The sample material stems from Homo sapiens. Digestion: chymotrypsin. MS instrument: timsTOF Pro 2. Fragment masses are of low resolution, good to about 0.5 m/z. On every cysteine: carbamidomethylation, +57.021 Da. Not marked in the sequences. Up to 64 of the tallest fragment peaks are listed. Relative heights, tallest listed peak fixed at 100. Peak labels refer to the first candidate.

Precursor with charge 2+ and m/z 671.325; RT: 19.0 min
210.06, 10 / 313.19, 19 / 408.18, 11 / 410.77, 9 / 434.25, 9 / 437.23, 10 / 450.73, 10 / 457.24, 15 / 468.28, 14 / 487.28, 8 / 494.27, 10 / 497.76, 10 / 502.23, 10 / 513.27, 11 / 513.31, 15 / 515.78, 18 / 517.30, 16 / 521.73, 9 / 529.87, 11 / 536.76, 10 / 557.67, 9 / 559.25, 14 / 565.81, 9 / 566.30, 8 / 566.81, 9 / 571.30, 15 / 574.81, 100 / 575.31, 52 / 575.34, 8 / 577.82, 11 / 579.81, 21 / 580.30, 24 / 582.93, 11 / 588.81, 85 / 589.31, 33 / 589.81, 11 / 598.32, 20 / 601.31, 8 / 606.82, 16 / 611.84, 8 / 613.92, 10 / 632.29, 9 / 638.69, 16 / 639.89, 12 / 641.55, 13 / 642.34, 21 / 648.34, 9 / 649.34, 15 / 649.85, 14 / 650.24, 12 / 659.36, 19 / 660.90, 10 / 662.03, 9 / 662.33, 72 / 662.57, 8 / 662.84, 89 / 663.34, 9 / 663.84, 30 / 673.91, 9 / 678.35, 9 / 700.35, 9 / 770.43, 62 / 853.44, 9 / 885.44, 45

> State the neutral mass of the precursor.
The calculation (m/z − 1.00728) × 2 returns 1340.635 Da.

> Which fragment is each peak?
[(313.19, "y2 +FF"), (457.24, "y4 +SG"), (700.35, "y6 +KD"), (606.82, "y10++"), (513.31, "b4"), (642.34, "b5 +E"), (770.43, "b6 +K"), (885.44, "b7 +D"), (588.81, "b10++ +SGF"), (662.33, "precursor-H2O++")]

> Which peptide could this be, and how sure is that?
ERVQEKDSGFF 0.99

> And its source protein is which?
Retinaldehyde-binding protein 1 (RLBP1, P12271), residues 86 to 96.

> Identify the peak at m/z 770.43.
Peak m/z 770.43 -> b6: the first 6 residues (ERVQEK), charge 1+.

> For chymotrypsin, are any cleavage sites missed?
1 altogether: after F10.

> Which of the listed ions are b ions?
b4, b5, b6, b7 and b10.